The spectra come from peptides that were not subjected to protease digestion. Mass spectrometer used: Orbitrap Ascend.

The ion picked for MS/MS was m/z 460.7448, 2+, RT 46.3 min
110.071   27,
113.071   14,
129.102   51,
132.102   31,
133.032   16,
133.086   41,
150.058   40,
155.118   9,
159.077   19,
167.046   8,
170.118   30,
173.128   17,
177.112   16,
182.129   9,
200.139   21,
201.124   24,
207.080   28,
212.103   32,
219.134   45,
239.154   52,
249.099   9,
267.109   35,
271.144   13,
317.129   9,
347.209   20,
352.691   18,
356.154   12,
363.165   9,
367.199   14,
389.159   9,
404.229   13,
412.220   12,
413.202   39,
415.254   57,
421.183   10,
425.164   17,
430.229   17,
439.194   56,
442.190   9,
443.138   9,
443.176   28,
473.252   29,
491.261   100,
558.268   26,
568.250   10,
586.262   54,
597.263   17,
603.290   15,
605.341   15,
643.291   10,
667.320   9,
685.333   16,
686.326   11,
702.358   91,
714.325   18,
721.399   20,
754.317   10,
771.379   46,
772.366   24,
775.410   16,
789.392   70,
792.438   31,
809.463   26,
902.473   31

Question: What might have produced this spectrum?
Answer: KAFGSPNSL, near certain, 99%

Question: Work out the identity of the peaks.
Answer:
- 132.102: y1
- 182.129: b2-H2O
- 200.139: b2
- 201.124: y2-H2O
- 219.134: y2
- 347.209: b3
- 356.154: int(GSPN)
- 363.165: int(AFGS)
- 404.229: b4
- 412.220: y4-H2O
- 413.202: y4-NH3
- 430.229: y4
- 473.252: b5-H2O
- 491.261: b5
- 685.333: b7-NH3
- 702.358: b7
- 771.379: b8-H2O
- 772.366: b8-NH3
- 789.392: b8